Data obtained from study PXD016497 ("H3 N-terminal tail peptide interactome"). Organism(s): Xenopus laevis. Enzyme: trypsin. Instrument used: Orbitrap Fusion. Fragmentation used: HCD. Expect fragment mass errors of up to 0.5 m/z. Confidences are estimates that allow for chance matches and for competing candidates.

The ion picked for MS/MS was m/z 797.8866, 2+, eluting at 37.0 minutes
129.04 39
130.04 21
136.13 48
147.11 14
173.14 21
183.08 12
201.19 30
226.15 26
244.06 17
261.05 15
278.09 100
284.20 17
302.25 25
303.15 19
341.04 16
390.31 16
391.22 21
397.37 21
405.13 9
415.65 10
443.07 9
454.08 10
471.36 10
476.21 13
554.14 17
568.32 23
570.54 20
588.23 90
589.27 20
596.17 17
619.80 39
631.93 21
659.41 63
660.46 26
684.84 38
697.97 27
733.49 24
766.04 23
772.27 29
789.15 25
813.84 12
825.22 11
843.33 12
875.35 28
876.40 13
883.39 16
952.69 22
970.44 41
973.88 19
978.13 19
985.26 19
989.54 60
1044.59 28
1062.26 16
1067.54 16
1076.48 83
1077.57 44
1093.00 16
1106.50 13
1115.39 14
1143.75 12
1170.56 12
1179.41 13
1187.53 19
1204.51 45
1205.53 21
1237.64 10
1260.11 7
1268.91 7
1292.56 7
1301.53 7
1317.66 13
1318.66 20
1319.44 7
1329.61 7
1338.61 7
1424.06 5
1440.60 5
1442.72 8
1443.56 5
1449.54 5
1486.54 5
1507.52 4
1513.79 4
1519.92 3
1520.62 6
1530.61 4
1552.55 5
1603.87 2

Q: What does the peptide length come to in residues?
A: 15 amino acid residues.

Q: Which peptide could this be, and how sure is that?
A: YNIQSNCIAPTAGSR (near certain)

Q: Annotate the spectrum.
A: 244.06 = y2-H2O, 261.05 = b2-NH3, 278.09 = b2, 390.31 = y4, 391.22 = b3, 588.23 = y6, 659.41 = y7 or y13++, 772.27 = y8, 875.35 = y9, 876.40 = y9 iso1, 989.54 = y10, 1076.48 = y11, 1077.57 = y11 iso1, 1187.53 = b11-H2O or y12-NH3, 1204.51 = y12, 1317.66 = y13

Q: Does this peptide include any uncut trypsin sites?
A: No missed cleavages.

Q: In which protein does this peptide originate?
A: Peroxisomal multifunctional enzyme type 2 (hsd17b4.L, Q6GMC3), residues 186 to 200; number of other genes with the same peptide: 1.